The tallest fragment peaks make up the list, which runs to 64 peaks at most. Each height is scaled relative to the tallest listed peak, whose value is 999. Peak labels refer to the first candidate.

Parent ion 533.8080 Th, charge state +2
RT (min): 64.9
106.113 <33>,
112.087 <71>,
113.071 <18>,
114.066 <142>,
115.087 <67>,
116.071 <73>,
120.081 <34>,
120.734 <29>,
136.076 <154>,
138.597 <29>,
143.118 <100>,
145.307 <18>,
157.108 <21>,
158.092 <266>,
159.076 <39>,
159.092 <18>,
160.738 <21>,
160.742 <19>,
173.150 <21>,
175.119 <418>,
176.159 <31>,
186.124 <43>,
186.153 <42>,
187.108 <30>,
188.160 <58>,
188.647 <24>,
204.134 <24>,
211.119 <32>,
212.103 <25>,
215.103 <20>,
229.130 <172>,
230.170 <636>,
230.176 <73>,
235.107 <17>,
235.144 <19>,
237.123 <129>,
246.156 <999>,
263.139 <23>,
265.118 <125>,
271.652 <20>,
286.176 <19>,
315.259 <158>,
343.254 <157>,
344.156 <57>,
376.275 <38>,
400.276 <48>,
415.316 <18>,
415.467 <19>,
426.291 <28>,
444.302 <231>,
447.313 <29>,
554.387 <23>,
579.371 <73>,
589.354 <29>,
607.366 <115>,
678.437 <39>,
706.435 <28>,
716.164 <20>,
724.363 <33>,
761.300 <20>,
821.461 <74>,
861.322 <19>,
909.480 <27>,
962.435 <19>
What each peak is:
246.156: y2
230.170: cleaved tag
175.119: y1
158.092: y1-NH3
444.302: b2
229.130: y2-NH3
315.259: a1
343.254: b1
136.076: immonium Y
237.123: internal TY-CO
265.118: internal TY
607.366: b3
821.461: b5
579.371: a3
112.087: immonium R-NH3
344.156: y3-NH3
678.437: a4
724.363: y6
187.108: internal VD-CO
589.354: b3-H2O
426.291: b2-H2O
706.435: b4
263.139: internal YV
157.108: y1-H2O
215.103: internal VD
235.144: internal YV-CO
Best match: (+229.16)-ITYVDAR
Estimated confidence: confident
Modifications: a TMT 6/10/11-plex tag on the N-terminus
Formula: C45[13C]4H80N11[15N]O14
Error: -0.7 ppm
Matched intensity: 75%
Backbone bonds with an ion: 6 of 6
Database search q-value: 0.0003
Species: Drosophila melanogaster
Observed mass: 1065.601 Da

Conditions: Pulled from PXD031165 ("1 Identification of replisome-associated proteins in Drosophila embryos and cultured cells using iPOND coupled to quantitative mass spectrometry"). Biological source: Drosophila melanogaster. Conditions of this sample: material: whole embryos; time: 3-5 h after egg laying (post-MZT); extract: iPOND streptavidin pull-down of EdU-labelled nascent chromatin; multiplexed conditions: EdU pulse and thymidine chase replicates. Digestion was done with trypsin. Fragmentation technique: HCD.